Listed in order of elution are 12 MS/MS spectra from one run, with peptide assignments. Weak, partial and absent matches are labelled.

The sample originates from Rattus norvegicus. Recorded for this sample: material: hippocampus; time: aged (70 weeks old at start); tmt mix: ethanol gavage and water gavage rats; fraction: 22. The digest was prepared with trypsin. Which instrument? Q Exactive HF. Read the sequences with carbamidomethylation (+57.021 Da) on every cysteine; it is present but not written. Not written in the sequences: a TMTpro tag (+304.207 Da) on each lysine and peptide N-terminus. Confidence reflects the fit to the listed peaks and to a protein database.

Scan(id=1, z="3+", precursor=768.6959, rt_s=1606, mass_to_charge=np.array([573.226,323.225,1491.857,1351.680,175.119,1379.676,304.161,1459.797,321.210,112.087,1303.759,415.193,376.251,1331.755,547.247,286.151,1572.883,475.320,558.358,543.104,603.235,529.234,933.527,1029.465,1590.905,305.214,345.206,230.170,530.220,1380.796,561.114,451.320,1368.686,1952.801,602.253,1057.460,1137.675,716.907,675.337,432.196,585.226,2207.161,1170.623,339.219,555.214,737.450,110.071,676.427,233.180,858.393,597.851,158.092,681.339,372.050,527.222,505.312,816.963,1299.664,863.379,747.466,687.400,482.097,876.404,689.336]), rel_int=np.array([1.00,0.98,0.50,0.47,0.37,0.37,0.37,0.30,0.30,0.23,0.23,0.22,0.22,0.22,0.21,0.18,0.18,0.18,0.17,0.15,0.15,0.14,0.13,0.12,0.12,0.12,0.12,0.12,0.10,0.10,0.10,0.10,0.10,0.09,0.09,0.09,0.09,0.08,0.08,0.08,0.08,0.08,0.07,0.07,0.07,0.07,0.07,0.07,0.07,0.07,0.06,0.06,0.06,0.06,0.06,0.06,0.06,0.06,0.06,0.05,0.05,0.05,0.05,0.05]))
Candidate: no peptide assigned

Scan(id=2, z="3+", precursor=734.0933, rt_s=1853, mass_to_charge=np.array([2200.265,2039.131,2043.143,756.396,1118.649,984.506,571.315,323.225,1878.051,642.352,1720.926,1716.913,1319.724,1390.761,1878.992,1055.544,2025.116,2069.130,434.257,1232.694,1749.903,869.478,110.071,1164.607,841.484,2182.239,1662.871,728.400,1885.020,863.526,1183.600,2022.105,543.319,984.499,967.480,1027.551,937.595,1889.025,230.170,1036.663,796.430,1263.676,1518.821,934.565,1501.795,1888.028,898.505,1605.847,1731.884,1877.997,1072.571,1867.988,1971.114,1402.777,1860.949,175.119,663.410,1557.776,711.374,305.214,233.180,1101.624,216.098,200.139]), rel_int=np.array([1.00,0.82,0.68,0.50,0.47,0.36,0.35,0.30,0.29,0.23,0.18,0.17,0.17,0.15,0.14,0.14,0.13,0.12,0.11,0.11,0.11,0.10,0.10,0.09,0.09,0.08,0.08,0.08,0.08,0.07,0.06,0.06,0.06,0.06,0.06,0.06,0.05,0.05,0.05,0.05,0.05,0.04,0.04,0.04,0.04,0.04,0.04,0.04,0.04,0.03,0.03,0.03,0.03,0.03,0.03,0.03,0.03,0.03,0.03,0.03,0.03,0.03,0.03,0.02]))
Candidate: none found

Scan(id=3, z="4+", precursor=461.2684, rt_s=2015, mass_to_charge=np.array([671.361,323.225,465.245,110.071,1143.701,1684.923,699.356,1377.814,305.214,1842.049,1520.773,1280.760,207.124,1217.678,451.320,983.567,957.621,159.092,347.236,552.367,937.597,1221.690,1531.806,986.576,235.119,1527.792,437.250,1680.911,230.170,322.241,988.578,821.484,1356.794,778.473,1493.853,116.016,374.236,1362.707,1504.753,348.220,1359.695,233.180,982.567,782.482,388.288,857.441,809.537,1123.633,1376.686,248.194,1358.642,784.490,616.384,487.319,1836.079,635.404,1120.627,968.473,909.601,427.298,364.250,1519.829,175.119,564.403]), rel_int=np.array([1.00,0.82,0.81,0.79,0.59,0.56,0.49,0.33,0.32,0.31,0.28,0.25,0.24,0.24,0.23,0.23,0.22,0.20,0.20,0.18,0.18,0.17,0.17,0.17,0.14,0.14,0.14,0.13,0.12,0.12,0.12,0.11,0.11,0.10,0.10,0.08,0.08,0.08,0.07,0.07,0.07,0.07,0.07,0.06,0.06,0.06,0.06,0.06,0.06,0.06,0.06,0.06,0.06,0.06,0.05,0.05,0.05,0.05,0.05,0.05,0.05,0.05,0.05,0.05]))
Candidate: no confident match

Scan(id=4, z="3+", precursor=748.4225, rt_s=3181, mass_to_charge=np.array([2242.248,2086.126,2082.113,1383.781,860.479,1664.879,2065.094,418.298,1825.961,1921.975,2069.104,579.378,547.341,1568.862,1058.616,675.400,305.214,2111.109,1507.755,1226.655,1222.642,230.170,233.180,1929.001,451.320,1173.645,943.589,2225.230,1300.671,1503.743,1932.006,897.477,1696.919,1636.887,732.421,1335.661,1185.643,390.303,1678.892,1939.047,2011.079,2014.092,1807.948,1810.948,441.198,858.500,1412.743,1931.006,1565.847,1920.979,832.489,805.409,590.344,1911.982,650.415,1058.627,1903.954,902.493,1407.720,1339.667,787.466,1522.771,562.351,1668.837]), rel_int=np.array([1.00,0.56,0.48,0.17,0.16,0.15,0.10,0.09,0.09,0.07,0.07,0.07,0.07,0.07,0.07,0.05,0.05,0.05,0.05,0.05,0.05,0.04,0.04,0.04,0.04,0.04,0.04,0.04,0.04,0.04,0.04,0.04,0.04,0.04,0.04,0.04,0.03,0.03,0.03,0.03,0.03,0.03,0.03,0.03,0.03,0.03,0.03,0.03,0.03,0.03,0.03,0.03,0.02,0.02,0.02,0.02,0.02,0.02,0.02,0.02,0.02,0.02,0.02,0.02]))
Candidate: no confident match

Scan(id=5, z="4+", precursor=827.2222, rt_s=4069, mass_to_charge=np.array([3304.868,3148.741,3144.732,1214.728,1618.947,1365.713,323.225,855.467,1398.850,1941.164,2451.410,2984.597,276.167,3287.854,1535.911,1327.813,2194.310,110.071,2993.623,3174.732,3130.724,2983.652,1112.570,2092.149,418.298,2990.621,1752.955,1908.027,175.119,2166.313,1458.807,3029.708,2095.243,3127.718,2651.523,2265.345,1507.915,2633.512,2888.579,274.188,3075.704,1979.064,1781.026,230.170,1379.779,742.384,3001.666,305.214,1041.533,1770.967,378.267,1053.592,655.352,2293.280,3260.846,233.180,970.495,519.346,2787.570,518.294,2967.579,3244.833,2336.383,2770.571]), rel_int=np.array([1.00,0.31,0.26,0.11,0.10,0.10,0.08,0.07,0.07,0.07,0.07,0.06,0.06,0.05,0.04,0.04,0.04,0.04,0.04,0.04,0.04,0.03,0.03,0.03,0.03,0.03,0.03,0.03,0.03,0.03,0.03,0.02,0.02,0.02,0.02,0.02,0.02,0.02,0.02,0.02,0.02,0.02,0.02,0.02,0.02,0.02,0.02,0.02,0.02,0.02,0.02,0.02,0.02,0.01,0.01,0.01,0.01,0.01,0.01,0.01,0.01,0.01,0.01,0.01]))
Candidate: unidentified

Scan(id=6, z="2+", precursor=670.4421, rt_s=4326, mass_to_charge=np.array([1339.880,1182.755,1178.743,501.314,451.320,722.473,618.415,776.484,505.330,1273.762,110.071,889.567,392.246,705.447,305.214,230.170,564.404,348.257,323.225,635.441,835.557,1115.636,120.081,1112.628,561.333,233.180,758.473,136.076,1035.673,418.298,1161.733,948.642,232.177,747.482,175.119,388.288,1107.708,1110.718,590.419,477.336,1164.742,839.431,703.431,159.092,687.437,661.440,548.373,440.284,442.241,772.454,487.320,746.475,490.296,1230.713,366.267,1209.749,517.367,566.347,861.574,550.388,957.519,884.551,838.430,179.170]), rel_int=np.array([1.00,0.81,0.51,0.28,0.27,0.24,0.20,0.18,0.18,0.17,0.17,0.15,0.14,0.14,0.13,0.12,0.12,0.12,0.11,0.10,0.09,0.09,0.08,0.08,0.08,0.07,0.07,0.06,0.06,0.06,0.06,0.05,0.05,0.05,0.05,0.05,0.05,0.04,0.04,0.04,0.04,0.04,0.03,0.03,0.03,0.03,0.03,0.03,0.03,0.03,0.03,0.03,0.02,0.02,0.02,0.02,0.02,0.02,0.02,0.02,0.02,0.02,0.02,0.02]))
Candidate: SLISALK
Estimated probability: 0.85
Not ruled out: SLLSAIK (prob. 0.05)
The sequence fits with Ile and with Leu.
Chemical formula: C49[13C]14H112N10[15N]4O16
Calculated monoisotopic mass: 1338.8732 Da
Matched intensity: 47%
Bond coverage: 6 of 6
Assignments for the leading candidate:
305.214	intact tag
392.246	b1
451.320	y1
477.336	a2
487.320	b2-H2O
505.330	b2
564.404	y2
590.419	a3
618.415	b3
635.441	y3
661.440	prec-H2O^2
687.437	b4-H2O
705.447	b4
722.473	y4
758.473	b5-H2O
776.484	b5
835.557	y5
861.574	a6
889.567	b6
948.642	y6
1339.880	prec

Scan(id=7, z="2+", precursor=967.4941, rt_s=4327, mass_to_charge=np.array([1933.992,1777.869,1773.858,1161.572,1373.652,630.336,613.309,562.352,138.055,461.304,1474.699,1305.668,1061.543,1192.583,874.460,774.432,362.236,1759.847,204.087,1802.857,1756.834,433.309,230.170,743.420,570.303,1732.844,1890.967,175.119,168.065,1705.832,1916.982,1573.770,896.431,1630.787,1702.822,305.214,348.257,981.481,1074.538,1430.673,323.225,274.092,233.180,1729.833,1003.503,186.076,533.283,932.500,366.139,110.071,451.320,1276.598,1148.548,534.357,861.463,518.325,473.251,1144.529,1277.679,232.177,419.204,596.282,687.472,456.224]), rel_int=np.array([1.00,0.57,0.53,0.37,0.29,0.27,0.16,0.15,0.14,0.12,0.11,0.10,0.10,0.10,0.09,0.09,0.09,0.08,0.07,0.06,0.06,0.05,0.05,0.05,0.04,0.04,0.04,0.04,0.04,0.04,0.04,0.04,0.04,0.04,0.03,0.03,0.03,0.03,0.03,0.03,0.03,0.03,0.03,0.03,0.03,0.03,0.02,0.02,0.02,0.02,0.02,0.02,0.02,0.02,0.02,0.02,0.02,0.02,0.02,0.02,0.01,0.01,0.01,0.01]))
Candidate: not identified

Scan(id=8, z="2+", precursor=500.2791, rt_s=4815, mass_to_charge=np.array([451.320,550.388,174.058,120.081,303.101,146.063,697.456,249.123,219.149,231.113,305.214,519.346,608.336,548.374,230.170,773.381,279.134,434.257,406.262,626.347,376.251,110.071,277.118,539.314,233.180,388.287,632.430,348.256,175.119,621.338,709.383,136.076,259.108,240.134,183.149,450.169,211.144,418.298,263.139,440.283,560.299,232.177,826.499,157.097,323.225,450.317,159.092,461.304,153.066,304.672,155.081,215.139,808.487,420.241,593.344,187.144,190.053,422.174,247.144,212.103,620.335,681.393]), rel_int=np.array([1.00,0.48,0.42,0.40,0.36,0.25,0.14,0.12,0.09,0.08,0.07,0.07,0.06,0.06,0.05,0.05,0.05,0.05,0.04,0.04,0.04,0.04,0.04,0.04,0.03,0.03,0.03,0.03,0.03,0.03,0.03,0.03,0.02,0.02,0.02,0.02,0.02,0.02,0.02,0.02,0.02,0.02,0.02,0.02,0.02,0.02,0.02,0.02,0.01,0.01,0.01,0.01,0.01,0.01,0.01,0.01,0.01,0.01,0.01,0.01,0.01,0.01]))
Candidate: no confident match

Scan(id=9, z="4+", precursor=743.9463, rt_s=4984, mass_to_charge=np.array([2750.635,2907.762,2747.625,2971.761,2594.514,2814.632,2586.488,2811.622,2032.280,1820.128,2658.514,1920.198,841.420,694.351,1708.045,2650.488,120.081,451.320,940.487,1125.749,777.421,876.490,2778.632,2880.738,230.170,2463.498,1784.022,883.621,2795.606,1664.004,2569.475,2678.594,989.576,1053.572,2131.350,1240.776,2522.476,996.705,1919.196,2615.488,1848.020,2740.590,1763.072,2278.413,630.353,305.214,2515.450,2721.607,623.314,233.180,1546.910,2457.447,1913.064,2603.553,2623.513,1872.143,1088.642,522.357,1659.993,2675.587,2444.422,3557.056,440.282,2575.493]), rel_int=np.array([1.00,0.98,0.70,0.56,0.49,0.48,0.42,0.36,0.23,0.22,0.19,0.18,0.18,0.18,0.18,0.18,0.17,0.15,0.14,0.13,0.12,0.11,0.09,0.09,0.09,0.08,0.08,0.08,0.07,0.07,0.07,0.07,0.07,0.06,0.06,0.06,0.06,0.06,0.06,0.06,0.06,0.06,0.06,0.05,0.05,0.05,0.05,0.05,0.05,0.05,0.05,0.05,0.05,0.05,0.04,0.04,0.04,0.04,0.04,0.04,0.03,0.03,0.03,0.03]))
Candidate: no confident match

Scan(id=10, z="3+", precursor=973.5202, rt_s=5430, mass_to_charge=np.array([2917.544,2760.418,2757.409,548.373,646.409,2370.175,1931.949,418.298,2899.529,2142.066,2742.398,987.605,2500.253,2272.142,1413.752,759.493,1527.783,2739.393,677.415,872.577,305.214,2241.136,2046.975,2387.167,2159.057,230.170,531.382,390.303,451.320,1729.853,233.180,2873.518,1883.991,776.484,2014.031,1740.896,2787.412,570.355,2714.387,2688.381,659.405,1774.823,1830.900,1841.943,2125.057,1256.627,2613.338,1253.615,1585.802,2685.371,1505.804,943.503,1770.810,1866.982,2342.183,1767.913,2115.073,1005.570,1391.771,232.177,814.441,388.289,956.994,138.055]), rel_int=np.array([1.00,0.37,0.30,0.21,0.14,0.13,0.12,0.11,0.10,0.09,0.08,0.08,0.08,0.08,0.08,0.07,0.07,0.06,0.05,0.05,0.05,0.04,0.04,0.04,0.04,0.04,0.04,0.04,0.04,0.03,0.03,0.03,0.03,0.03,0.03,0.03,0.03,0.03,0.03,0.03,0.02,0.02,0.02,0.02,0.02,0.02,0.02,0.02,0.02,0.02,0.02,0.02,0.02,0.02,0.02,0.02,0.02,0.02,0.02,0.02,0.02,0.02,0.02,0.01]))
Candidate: unassigned

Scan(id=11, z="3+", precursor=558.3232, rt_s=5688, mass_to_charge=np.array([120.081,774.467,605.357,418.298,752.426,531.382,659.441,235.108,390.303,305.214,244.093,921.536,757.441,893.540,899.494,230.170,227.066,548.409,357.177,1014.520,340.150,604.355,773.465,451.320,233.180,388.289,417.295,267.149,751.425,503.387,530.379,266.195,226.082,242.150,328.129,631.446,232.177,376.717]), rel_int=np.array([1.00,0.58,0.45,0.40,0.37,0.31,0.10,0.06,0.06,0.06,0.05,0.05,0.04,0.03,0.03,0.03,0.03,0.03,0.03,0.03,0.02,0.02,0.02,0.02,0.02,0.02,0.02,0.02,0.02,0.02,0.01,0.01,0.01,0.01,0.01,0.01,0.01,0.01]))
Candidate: LLENPASALGDIR
Estimated probability: 0.45
Not ruled out: nothing close
Assignments:
242.150	internal ALG
305.214	intact tag
357.177	internal LEN
390.303	a1
418.298	b1
503.387	a2
531.382	b2
757.441	b4-NH3
774.467	b4
899.494	y9

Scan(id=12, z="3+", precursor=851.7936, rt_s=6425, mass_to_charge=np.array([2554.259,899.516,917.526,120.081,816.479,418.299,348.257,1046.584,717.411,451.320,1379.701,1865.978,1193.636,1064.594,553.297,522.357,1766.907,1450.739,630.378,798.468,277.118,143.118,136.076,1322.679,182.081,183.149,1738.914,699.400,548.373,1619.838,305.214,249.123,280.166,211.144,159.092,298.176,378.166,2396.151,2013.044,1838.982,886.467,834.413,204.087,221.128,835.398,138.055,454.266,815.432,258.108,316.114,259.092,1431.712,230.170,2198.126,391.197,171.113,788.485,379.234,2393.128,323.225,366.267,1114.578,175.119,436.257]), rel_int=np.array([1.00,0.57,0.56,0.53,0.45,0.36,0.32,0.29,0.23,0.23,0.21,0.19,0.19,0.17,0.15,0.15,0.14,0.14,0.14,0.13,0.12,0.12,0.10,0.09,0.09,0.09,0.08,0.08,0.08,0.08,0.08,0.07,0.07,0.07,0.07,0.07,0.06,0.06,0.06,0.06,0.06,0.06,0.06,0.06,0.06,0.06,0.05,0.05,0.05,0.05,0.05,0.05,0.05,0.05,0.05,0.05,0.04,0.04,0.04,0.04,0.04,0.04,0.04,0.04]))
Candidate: unassigned